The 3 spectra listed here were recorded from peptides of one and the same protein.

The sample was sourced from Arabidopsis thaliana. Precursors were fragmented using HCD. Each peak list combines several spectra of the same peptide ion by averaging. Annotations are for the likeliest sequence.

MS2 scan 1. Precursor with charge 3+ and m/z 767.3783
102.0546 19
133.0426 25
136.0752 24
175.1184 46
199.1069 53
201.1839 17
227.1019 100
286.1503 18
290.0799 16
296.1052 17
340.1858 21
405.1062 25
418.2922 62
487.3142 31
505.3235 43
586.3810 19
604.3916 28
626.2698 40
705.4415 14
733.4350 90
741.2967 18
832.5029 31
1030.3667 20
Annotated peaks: imm(E) (102.05), imm(C(cam)) (133.04), imm(Y) (136.08), y1 (175.12), internal PE-CO (199.11), internal PE (227.10), y2-NH3 (286.15), internal C(cam)E (290.08), internal PEI (340.19), internal C(cam)ED (405.11), b1 (418.29), b2-H2O (487.31), b2 (505.32), b3-H2O (586.38), b3 (604.39), y4 (626.27), a4 (705.44), b4 (733.44), y5 (741.30), b5 (832.50), y7 (1030.37)
Matches:
1) (itraq8)-LSVEVPEIVC(cam)EDC(cam)YQR	almost certain

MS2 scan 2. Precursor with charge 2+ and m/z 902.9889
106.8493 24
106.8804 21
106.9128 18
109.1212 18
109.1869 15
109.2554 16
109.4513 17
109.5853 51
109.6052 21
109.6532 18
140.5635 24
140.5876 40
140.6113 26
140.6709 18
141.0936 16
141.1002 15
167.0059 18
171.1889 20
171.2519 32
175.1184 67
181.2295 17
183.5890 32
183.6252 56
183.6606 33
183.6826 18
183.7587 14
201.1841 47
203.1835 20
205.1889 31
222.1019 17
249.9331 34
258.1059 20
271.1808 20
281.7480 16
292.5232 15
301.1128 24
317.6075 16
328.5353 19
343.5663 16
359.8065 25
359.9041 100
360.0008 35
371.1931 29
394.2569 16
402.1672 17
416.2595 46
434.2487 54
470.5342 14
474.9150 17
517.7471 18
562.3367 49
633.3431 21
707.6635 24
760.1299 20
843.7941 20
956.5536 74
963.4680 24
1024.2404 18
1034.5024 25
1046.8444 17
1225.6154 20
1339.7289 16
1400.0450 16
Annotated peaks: y1 (175.12), y2-NH3 (271.18), internal DNA (301.11), internal LEQ (371.19), internal ATDN (402.17), y3 (416.26), b1 (434.25), b3 (633.34), y8 (956.55), b6 (963.47), b7 (1034.50)
Matches:
1) (itraq8)-EQATDNAILEQIR	almost certain

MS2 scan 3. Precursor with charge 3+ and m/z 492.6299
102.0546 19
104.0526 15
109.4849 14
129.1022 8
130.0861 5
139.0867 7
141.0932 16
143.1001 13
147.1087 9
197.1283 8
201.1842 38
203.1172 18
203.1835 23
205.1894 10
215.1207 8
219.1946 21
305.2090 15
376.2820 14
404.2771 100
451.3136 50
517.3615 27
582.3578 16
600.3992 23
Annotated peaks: imm(E) (102.05), imm(M) (104.05), tag ion (305.21), a1 (376.28), b1 (404.28), y1 (451.31), b2 (517.36), y2 (582.36), b3-H2O (600.40)
Matches:
1) (itraq8)-VLTEFMK(itraq8)	almost certain

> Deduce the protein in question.
Trigger factor-like protein TIG, Chloroplastic (TIG, Q8S9L5).

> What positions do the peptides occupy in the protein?
LSVEVPEIVCEDCYQR (110-125), VLTEFMK (126-132), EQATDNAILEQIR (400-412).

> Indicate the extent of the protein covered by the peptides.
They cover 7% of the protein, 36 of its 547 residues.